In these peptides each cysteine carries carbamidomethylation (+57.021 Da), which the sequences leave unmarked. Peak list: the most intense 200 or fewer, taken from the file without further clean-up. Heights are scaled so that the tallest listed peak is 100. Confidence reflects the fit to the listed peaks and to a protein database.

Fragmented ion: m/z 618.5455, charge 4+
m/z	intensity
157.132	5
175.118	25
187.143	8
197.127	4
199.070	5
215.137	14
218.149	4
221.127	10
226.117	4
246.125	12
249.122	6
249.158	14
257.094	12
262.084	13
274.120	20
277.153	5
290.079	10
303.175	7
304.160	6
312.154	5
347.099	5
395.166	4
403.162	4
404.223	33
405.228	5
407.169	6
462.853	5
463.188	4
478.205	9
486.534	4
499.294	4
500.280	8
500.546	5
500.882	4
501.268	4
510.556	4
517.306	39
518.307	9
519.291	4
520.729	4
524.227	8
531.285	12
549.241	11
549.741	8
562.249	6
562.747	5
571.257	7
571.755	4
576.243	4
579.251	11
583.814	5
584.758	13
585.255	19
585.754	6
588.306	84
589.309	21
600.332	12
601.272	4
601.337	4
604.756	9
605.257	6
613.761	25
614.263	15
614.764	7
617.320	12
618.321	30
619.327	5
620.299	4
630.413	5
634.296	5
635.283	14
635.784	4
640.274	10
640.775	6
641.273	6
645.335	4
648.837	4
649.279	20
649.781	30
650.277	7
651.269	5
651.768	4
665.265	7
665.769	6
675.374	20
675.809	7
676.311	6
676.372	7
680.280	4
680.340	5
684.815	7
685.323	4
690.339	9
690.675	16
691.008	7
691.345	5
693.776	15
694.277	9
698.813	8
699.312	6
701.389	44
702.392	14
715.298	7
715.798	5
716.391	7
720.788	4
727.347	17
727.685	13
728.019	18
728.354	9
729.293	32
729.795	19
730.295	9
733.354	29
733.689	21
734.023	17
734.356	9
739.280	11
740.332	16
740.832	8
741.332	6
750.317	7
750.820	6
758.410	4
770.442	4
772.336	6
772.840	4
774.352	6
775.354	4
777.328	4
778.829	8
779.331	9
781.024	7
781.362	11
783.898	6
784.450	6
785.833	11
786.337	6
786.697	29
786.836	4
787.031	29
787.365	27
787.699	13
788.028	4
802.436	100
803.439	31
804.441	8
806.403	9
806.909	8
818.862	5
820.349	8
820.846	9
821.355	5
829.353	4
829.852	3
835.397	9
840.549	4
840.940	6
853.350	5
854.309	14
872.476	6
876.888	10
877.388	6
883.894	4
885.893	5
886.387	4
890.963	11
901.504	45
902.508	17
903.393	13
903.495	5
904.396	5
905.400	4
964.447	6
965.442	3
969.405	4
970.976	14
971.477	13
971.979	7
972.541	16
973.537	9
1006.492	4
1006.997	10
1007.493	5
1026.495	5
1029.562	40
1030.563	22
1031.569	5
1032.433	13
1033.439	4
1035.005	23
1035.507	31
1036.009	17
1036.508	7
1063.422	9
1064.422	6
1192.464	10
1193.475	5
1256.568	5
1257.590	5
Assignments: 175.118 (y1 +R) | 304.160 (y2 +E) | 531.285 (y4 +NI) | 588.306 (y5 +G) | 701.389 (y6 +I) | 802.436 (y7 +T) | 901.504 (y8 +V) | 972.541 (y9 +A) | 1029.562 (y10 +G) | 583.814 (y11++ +H) | 783.898 (y14++ +RDE) | 890.963 (y16++ +TI) | 970.976 (y17++ +C) | 1006.492 (y18++ +A) | 1035.005 (y19++ +G) | 690.339 (y19+++) | 733.354 (y20+++ +E) | 786.697 (y21+++ +C) | 274.120 (b2 +LC) | 403.162 (b3 +E) | 750.317 (b13++) | 500.546 (b13+++) | 785.833 (b14++ +A) | 524.227 (b14+++) | 885.893 (b16++ +VT) | 1026.495 (y19-NH3++) | 777.328 (b14-NH3++) | 876.888 (b16-H2O++) | 246.125 (a2) | 187.143 (internal TI-CO) | 197.127 (internal TI-H2O) | 215.137 (internal TI) | 262.084 (internal CT) | 290.079 (internal CE) | 347.099 (internal CEG) | 395.166 (internal EHGA) | 500.882 (b13+++ M+1) | 589.309 (y5 M+1) | 690.675 (y19+++ M+1) | 691.008 (y19+++ M+2) | 691.345 (y19+++ M+3) | 702.392 (y6 M+1) | 733.689 (y20+++ M+1) | 734.023 (y20+++ M+2) | 734.356 (y20+++ M+3) | 750.820 (b13++ M+1) | 786.337 (b14++ M+1) | 786.836 (b14++ M+2) | 787.031 (y21+++ M+1) | 787.365 (y21+++ M+2) | 787.699 (y21+++ M+3) | 803.439 (y7 M+1) | 804.441 (y7 M+2) | 877.388 (b16-H2O++ M+1) | 886.387 (b16++ M+1) | 902.508 (y8 M+1) | 971.477 (y17++ M+1) | 971.979 (y17++ M+2) | 973.537 (y9 M+1) | 1030.563 (y10 M+1) | 1031.569 (y10 M+2) | 1035.507 (y19++ M+1) | 1036.009 (y19++ M+2) | 1036.508 (y19++ M+3)
Proposed peptides: {"LCEGACTIRDEHGAVTIGNIER": "near certain"}
Molecular formula: C100H167N33O36S2
Monoisotopic mass: 2470.1693 Da
Precursor error: -6.6 ppm
Share of listed intensity explained: 47%
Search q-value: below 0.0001

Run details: Protein digestion was performed with trypsin. Note that the data were acquired on Orbitrap Fusion Lumos with HCD fragmentation.